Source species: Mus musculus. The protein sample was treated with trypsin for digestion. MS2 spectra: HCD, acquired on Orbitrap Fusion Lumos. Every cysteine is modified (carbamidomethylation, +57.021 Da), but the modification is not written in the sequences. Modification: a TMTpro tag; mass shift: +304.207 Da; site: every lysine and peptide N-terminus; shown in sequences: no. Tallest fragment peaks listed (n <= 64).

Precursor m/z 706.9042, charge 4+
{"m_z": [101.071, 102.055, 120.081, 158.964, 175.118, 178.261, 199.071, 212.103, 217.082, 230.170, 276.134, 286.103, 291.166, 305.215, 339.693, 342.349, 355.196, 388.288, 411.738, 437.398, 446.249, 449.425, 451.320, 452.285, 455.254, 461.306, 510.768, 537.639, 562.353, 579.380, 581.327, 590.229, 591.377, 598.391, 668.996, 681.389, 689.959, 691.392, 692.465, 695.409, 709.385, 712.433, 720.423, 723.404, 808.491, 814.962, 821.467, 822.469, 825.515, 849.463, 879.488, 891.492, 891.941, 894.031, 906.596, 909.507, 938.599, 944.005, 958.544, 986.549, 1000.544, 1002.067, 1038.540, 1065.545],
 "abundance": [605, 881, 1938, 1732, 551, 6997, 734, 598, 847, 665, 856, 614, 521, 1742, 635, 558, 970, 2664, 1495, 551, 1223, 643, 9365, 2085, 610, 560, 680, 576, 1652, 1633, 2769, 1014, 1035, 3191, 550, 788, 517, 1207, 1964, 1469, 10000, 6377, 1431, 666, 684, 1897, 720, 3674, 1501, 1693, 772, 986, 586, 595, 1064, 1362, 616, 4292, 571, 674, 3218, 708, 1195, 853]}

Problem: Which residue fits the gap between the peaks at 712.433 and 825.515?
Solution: The observed gap, 113.082, agrees with the residue mass of leucine or isoleucine (L/I), 113.084.

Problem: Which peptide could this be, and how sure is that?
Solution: FEQLSESAKEELINFK (confident)

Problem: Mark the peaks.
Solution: 709.39 b3+ | 451.32 y1+ | 712.43 y3+ | 944.01 b11++ | 822.47 b4+ | 1000.54 b12++ | 598.39 y2+ | 581.33 b2+ | 452.29 b1+ | 120.08 imm F | 814.96 b9++ | 305.22 whole tag | 562.35 internal-KE | 825.52 y4+ | 695.41 y3-NH3+ | 720.42 internal-ESAK | 909.51 b5+ | 691.39 internal-KEE | 1038.54 b6+ | 591.38 internal-SAK | 891.49 b5-H2O+ | 102.06 imm E | 217.08 internal-SE | 681.39 a3+ | 879.49 b10++ | 199.07 internal-SE-H2O | 1002.07 y12++ | 808.49 y4-NH3+ | 938.60 y5+ | 101.07 imm Q | 894.03 y10++ | 958.54 y11++